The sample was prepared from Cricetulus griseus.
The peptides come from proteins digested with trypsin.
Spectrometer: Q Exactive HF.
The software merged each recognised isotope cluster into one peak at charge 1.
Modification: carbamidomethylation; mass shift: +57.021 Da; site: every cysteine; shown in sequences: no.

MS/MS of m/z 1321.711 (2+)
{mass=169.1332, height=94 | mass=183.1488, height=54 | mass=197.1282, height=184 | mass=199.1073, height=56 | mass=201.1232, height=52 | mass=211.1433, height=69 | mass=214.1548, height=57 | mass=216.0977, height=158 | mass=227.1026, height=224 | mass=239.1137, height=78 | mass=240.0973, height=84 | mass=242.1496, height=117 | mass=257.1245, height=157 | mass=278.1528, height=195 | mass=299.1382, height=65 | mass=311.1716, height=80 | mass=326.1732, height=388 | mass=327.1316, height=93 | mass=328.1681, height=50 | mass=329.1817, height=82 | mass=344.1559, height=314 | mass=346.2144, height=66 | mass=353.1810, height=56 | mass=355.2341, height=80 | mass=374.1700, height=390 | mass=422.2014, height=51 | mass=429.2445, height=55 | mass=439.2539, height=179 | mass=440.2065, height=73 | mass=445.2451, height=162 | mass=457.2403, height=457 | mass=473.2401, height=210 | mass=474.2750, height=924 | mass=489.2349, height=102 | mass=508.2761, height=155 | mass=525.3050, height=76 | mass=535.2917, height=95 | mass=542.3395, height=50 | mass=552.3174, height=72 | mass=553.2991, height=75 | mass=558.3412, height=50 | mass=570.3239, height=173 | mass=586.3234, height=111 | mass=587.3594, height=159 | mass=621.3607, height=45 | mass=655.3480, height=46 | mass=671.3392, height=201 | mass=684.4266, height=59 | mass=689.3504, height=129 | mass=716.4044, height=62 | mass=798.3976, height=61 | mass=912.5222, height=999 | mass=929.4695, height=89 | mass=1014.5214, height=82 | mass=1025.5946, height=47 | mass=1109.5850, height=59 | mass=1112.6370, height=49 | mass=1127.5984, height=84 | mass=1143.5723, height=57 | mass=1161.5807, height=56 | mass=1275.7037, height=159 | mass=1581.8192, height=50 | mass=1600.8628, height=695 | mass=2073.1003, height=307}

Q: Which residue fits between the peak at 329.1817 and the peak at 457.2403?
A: Gap: 128.0586 | Match: glutamine (Q) | Residue mass: 128.0586

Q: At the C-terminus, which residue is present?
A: K, that is, lysine.

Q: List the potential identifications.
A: ISQQLPEFVPLDYSIPVEIPVMK (0.99)

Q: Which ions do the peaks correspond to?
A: internal VP-CO = 169.13, internal LP-CO = 183.15, internal VP = 197.13, internal PE-CO = 199.11, b2 = 201.12, internal LP = 211.14, internal QL-CO = 214.15, internal SQ = 216.10, internal PE = 227.10, internal QL = 242.15, internal QQ = 257.12, y2 = 278.15, b3-H2O = 311.17, internal PLD = 326.17, internal PVM = 328.17, b3 = 329.18, internal SQQ = 344.16, internal PEF = 374.17, a4 = 429.24, internal IPVE = 439.25, b4 = 457.24, internal PEFV = 473.24, y4 = 474.28, internal PLDY = 489.23, b5-H2O = 552.32, b5-NH3 = 553.30, b5 = 570.32, y5 = 587.36, internal PLDYSI = 689.35, y6 = 716.40, y8 = 912.52, y10 = 1112.64, y11 = 1275.70, y14 = 1600.86, y18 = 2073.10

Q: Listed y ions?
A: y2, y4, y5, y6, y8, y10, y11, y14 and y18.